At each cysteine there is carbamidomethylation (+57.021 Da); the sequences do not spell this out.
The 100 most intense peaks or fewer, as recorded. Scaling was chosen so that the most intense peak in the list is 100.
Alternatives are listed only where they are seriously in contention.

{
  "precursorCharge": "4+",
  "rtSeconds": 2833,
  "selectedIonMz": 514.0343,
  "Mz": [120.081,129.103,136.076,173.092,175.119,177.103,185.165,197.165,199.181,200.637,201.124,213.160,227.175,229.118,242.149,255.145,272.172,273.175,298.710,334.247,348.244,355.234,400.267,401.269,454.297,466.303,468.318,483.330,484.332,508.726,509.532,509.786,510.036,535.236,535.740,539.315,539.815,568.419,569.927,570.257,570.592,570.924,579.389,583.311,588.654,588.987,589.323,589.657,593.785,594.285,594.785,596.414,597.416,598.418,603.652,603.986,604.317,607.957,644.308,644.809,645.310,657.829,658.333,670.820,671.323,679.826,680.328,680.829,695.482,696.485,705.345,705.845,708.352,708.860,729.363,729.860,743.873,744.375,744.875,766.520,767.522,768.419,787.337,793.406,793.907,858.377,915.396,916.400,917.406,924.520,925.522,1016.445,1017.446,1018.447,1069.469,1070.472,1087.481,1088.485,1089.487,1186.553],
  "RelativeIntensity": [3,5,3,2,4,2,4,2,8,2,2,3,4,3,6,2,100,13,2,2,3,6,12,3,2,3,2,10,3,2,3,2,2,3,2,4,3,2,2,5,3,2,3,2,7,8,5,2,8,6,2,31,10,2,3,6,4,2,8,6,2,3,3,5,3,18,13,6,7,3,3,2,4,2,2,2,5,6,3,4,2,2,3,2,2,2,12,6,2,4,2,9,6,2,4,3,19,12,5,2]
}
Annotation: 175.119 y1, 272.172 y2, 1186.553 y10, 593.785 y10(2+), 644.308 y11(2+), 679.826 y12(2+), 729.363 y13(2+), 483.330 b4, 596.414 b5, 298.710 b5(2+), 695.482 b6, 348.244 b6(2+), 766.520 b7, 255.145 y2-17, 670.820 y12-18(2+), 466.303 b4-17, 579.389 b5-17, 568.419 a5, 509.532 precursor-18(4+), 173.092 AT internal, 185.165 LV-28 internal, 199.181 IL-28 internal, 213.160 LV internal, 227.175 IL internal, 242.149 LQ internal, 355.234 ILQ internal, 468.318 ILQL internal, 273.175 y2 iso1, 484.332 b4 iso1, 509.786 precursor-18(4+) iso1, 510.036 precursor-18(4+) iso2, 594.285 y10(2+) iso1, 594.785 y10(2+) iso2, 597.416 b5 iso1, 598.418 b5 iso2, 644.809 y11(2+) iso1, 645.310 y11(2+) iso2, 671.323 y12-18(2+) iso1, 680.328 y12(2+) iso1, 680.829 y12(2+) iso2, 696.485 b6 iso1, 729.860 y13(2+) iso1, 767.522 b7 iso1
Sequence: KILQLVATGAVRDWDDPR
Probability correct: 99%
PTMs: none
Mass error: -1.7 ppm
Explained intensity: 59%
Bonds covered: 7 of 17
Order taken from the database: K1-Q4, G9-D16

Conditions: Sampled organism(s): Homo sapiens. Proteolysis was carried out with trypsin. Fragmentation technique: HCD.